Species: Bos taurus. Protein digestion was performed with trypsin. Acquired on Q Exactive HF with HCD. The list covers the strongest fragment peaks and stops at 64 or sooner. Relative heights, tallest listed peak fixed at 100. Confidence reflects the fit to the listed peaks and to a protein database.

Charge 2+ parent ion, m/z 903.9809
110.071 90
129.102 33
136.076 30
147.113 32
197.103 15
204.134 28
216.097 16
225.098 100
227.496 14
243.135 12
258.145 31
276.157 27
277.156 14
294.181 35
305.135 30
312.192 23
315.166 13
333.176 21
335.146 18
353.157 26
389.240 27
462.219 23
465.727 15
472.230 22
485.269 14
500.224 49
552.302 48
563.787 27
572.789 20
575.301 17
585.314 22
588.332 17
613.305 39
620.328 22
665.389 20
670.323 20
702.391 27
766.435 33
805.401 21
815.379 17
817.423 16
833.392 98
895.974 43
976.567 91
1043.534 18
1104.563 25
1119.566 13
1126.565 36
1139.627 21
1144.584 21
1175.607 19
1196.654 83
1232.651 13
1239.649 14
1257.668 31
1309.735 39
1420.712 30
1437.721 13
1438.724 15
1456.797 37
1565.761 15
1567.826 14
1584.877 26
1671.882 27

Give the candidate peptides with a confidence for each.
KLQDFASTVELLEEGK, high, 99%

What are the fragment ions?
y_1-H2O+ = 129.102, y_1+ = 147.113, y_2+ = 204.134, y_3-H2O+ = 315.166, y_3+ = 333.176, y_4+ = 462.219, b_4+ = 485.269, y_5+ = 575.301, y_7+ = 817.423, y_10+ = 1104.563, b_10+ = 1119.566, y_11+ = 1175.607, b_11+ = 1232.651, y_13+ = 1437.721, y_13+ M+1 = 1438.724, y_14+ = 1565.761

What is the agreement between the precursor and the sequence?
Theory gives m/z 903.9778; the error is then +3.4 ppm.

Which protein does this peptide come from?
Myosin-11 (MYH11, A0A3Q1LWN6), residues 1386 to 1401.

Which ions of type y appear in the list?
y1, y2, y3, y4, y5, y7, y10, y11, y13 and y14.

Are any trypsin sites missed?
The sequence shows 1: after K1.